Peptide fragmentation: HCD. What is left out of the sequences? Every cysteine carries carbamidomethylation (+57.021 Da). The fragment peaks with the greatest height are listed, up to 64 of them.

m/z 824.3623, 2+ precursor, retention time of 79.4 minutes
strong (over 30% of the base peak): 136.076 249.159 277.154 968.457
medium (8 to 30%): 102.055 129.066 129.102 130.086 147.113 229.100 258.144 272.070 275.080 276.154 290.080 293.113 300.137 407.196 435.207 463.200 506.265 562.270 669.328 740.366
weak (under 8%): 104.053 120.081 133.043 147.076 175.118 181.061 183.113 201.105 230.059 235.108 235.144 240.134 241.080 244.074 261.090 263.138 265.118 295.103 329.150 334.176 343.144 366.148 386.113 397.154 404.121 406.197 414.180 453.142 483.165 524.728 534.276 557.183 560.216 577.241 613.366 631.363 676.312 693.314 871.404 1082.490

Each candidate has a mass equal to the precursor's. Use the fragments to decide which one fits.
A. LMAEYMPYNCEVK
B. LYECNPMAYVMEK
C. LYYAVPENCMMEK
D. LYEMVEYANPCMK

The answer is B.

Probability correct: 0.99
Peak annotations: E immonium = 102.055, M immonium = 104.053, y1-H2O = 129.102, y1-NH3 = 130.086, C(cam) immonium = 133.043, Y immonium = 136.076, y1 = 147.113, internal PM-CO = 201.105, internal PM = 229.100, internal AY = 235.108, internal YV-CO = 235.144, a2 = 249.159, y2-H2O = 258.144, internal ME = 261.090, internal YV = 263.138, internal YE-CO = 265.118, internal EC-H2O = 272.070, internal CN = 275.080, y2 = 276.154, b2 = 277.154, internal EC = 290.080, internal YE = 293.113, internal PMA = 300.137, internal AYV = 334.176, internal NPM = 343.144, internal MAY = 366.148, internal ECN-H2O = 386.113, internal ECN = 404.121, b3 = 406.197, y3 = 407.196, internal NPMA = 414.180, internal YEC = 453.142, internal PMAY = 463.200, y4 = 506.265, internal PMAYV = 562.270, y5 = 669.328, internal PMAYVM = 693.314, y6 = 740.366, y7 = 871.404, y8 = 968.457, y9 = 1082.490